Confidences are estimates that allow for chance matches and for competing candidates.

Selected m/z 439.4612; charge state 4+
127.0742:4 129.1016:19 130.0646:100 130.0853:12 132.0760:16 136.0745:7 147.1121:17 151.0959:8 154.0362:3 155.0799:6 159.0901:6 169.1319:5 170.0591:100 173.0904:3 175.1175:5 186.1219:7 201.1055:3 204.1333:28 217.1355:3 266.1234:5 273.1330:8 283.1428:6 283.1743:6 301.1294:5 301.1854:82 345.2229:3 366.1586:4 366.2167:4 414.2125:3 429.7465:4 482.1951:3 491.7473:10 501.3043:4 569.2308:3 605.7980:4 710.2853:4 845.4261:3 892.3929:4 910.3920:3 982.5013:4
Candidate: NWLMPMHQTDSLPGK, 99%
Mods: none
Elemental formula: C77H119N21O22S2
Calculated mass: 1753.8280 Da
Intensity explained: 47%
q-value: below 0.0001
Measured neutral mass: 1753.816 Da
Identified fragments:
y3: 301.19
y2: 204.13
y1-H2O: 129.10
y1: 147.11
y1-NH3: 130.09
y9++: 491.75
y3++: 151.10
a2: 273.13
y2-H2O: 186.12
y3-H2O: 283.17
imm W: 159.09
b2: 301.13
PMH internal: 366.16
y5: 501.30
y9: 982.50
y11++: 605.80
PMHQTD internal: 710.29
b7-H2O: 892.39
y8: 845.43
HQTD internal: 482.20
b3: 414.21
b7: 910.39

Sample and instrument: The biological material was derived from Nitrospira moscoviensis. Conditions of this sample: run type: fraction series; strain: M-1; genome: NZ_CP011801.1; material: cells; medium: NOB mineral salts medium with nitrite; setting: membrane bioreactor, steady state; extract: soluble protein fraction, high pH reversed-phase fractionated; fraction: high pH fraction 6. The enzyme used for digestion was trypsin. Instrument of acquisition: Q Exactive.